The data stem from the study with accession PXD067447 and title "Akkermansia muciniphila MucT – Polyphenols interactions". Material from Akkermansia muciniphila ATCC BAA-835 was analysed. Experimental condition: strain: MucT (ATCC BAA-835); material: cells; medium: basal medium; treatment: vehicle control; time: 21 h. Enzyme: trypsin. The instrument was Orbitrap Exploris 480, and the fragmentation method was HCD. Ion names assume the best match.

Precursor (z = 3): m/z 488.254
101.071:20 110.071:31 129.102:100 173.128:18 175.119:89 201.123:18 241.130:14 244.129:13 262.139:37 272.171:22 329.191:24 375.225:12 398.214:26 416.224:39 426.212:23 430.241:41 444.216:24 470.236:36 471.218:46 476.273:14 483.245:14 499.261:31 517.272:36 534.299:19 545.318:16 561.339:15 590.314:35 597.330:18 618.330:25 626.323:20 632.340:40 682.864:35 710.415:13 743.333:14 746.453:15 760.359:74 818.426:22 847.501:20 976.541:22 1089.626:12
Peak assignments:
- 262.14: y(2) +KD
- 375.23: y(3) +L
- 476.27: y(4) +T
- 590.31: y(5) +N
- 818.43: y(7) +DL
- 329.19: b(3) +RTA
- 416.22: b(4) +S
- 517.27: b(5) +T
- 760.36: b(7) +QD
- 244.13: y(2)-H2O
- 241.13: b(2)-NH3
- 398.21: b(4)-H2O
- 499.26: b(5)-H2O
- 743.33: b(7)-NH3
- 471.22: internal QDLN
- 101.07: immonium Q
Sequence: RTASTQDLNTLKD
Match confidence: 0.99
Modifications: none
Calculated mass: 1461.7423 Da
Source protein: NADH-quinone oxidoreductase subunit K (nuoK, B2ULY3)
Species: Akkermansia muciniphila
Order taken from the database: R1-A3, K12-D13